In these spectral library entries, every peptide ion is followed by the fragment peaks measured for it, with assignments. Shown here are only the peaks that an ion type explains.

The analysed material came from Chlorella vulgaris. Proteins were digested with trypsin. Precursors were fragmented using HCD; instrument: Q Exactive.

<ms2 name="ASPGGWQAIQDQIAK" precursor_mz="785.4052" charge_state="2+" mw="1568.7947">
<x>101.071 129.102 130.086 131.082 147.113 159.077 159.092 200.139 212.103 218.150 228.134 313.188 331.232 357.176 372.153 398.181 442.268 459.294 485.235 526.241 574.318 597.274 685.346 697.859 702.380 706.370 815.457 886.499 997.529 1014.558 1200.633 1257.642 1258.646 1314.691</x>
<relInt>16.3 43.6 14.2 11.8 37.3 14.5 23.4 14.2 48.1 42.7 11.2 10.6 16.3 50.1 14.1 24.4 16.7 17.0 5.1 34.6 20.6 24.9 9.9 11.8 44.0 100.0 49.2 69.1 22.7 41.9 13.0 10.4 12.7 19.8</relInt>
<ann>"imm(Q)" "y(1)-H2O" "y(1)-NH3" "a(2)" "y(1)" "b(2)" "imm(W)" "y(2)-H2O" "int PGG" "y(2)" "a(3)" "int QAI" "y(3)" "int IQD" "int QDQ" "int PGGW" "y(4)-NH3" "y(4)" "int IQDQ" "int PGGWQ" "y(5)" "int PGGWQA" "y(6)-NH3" "y(13)-NH3++" "y(6)" "y(13)++" "y(7)" "y(8)" "y(9)-NH3" "y(9)" "y(10)" "y(11)" "y(11) M+1" "y(12)"</ann>
</ms2>
Confidence in the match: 99%

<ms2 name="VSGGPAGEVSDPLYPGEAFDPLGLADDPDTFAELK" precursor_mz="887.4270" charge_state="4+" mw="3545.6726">
<x>120.081 129.103 130.086 136.076 143.118 147.113 155.082 171.113 183.149 185.092 185.129 187.071 187.107 201.086 211.144 213.087 226.118 242.150 258.107 260.197 268.165 284.124 296.125 302.099 314.137 326.171 355.161 371.230 383.192 389.240 454.228 460.277 460.740 502.231 526.267 567.311 607.348 617.256 637.297 655.305 661.282 708.393 754.370 801.410 823.419 920.473 938.426 956.431 1035.499 1053.490 1109.531 1150.528 1166.569 1221.565 1329.631 1334.638 1391.671 1601.809</x>
<relInt>14.0 6.6 5.2 100.0 9.7 10.8 11.4 8.7 16.4 6.1 3.4 7.6 3.6 4.3 9.4 9.9 3.4 3.6 4.9 13.3 10.1 20.1 3.9 6.2 5.8 4.1 22.4 5.3 3.5 7.3 3.5 12.0 13.6 10.6 3.5 4.6 7.7 63.1 6.3 16.8 7.1 14.8 9.7 5.9 9.5 61.2 6.8 31.6 14.3 4.1 15.4 32.5 31.4 26.0 18.8 4.9 12.3 12.0</relInt>
<ann>"imm(F)" "y(1)-H2O" "y(1)-NH3" "imm(Y)" "int LG-CO" "y(1)" "int GP" "int LG" "int PL-CO" "int DP-CO" "int LA" "int GE" "b(2)" "int EA" "int PL" "int DP" "b(3)-H2O" "int GLA" "int AGE" "y(2)" "int PLG" "int PGE" "int PDT-H2O" "int ADD" "int PDT" "int DPL" "int PAGE" "y(3)-H2O" "int DPLG" "y(3)" "int PAGEV" "y(4)" "y(8)++" "int PGEAF" "b(7)" "int PLGLAD" "y(5)" "int PGEAFD" "b(8)-H2O" "b(8)" "int PDTFAE" "y(6)" "b(9)" "y(15)++" "y(7)" "y(8)" "b(11)-H2O" "b(11)" "y(9)" "b(12)" "y(21)++" "y(10)" "b(13)" "y(11)" "b(14)" "y(12)" "y(13)" "y(15)"</ann>
</ms2>
Confidence in the match: 99%

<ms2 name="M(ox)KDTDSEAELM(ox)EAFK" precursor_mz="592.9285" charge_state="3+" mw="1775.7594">
<x>102.055 120.081 129.102 130.086 147.113 294.180 348.123 365.219 494.260 512.203 577.298 607.235 641.296 676.260 690.385 694.266 754.380 819.422 823.308 883.425 954.452 1023.398</x>
<relInt>72.8 100.0 73.4 29.7 48.9 24.4 10.6 15.6 14.0 11.2 11.5 19.6 27.2 7.7 19.9 12.7 29.7 15.0 18.8 21.3 15.2 7.9</relInt>
<ann>"imm(E)" "imm(F)" "y(1)-H2O" "y(1)-NH3" "y(1)" "y(2)" "int M(ox)EA" "y(3)" "y(4)" "b(9)++" "y(5)-CH4SO" "b(5)" "y(5)" "b(6)-H2O" "y(6)-CH4SO" "b(6)" "y(6)" "y(7)-CH4SO" "b(7)" "y(7)" "y(8)" "b(9)"</ann>
</ms2>
Confidence in the match: 99%

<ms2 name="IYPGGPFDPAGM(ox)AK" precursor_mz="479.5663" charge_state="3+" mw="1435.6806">
<x>120.081 129.102 130.086 136.076 147.113 201.123 212.103 218.151 226.118 249.159 263.653 277.154 295.652 302.150 309.154 358.208 360.155 373.154 417.177 422.204 429.244 456.224 460.256 488.248 493.243 526.299 571.248 590.296 641.322 705.323 847.405</x>
<relInt>34.4 24.0 9.8 40.4 12.6 100.0 17.9 5.7 4.6 25.8 5.8 5.6 23.0 2.5 8.7 7.8 12.0 5.5 6.9 11.9 11.9 10.7 5.9 7.3 17.0 24.0 17.6 31.5 3.8 3.3 3.1</relInt>
<ann>"imm(F)" "y(1)-H2O" "y(1)-NH3" "imm(Y)" "y(1)" "y(2)-NH3" "int PGG" "y(2)" "int PAG" "a(2)" "y(6)-CH4SO++" "b(2)" "y(6)++" "int GPF" "int PGGP" "y(4)-CH4SO" "int PFD" "int PAGM(ox)" "int GPFD" "y(4)" "y(5)-CH4SO" "int PGGPF" "a(5)" "b(5)" "y(5)" "y(6)-CH4SO" "int PGGPFD" "y(6)" "y(7)-CH4SO" "y(7)" "b(8)"</ann>
</ms2>
Confidence in the match: 99%

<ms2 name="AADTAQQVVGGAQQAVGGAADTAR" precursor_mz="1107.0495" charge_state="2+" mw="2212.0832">
<x>101.071 143.081 173.092 175.119 199.072 200.103 200.139 217.082 228.134 240.097 246.156 257.124 258.107 270.109 288.118 301.148 328.161 341.145 347.203 356.193 359.155 402.196 412.182 416.177 427.229 429.208 430.192 462.230 533.267 540.238 558.251 604.305 661.327 668.296 669.289 686.310 718.347 757.382 767.370 785.378 817.415 866.431 883.943 884.444 888.450 941.461 998.485 999.480 1016.509 1069.519 1127.535 1144.573 1215.611 1272.627 1329.648 1411.685 1428.719 1527.787 1638.822 1655.853</x>
<relInt>5.1 5.4 5.3 13.0 2.6 7.3 2.7 4.6 2.7 5.1 4.9 11.5 7.8 7.9 6.1 5.0 7.2 9.7 35.4 6.0 14.6 2.6 15.7 3.2 5.1 5.8 19.9 8.4 9.6 5.0 15.1 5.9 11.2 6.1 7.8 21.5 62.0 2.7 8.5 26.3 19.8 2.7 2.7 11.3 19.3 2.7 3.0 4.4 13.7 2.8 4.0 15.7 9.8 27.1 100.0 3.9 70.4 23.5 4.7 13.5</relInt>
<ann>"imm(Q)" "b(2)" "int TA" "y(1)" "int DT-H2O" "int AQ" "int QV-CO" "int DT" "int QV" "b(3)-H2O" "y(2)" "int QQ" "b(3)" "int ADT-H2O" "int ADT" "int TAQ" "int AQQ" "b(4)-H2O" "y(3)" "int QQV" "b(4)" "a(5)" "b(5)-H2O" "int DTAQ" "int AQQV" "int TAQQ" "b(5)" "y(4)" "y(5)" "b(6)-H2O" "b(6)" "y(6)" "y(7)" "b(7)-H2O" "b(7)-NH3" "b(7)" "y(8)" "a(8)" "b(8)-H2O" "b(8)" "y(9)" "b(9)-H2O" "y(19)-NH3++" "b(9)" "y(10)" "b(10)" "b(11)" "y(11)-NH3" "y(11)" "b(12)" "y(12)-NH3" "y(12)" "y(13)" "y(14)" "y(15)" "y(16)-NH3" "y(16)" "y(17)" "y(18)-NH3" "y(18)"</ann>
</ms2>
Confidence in the match: 99%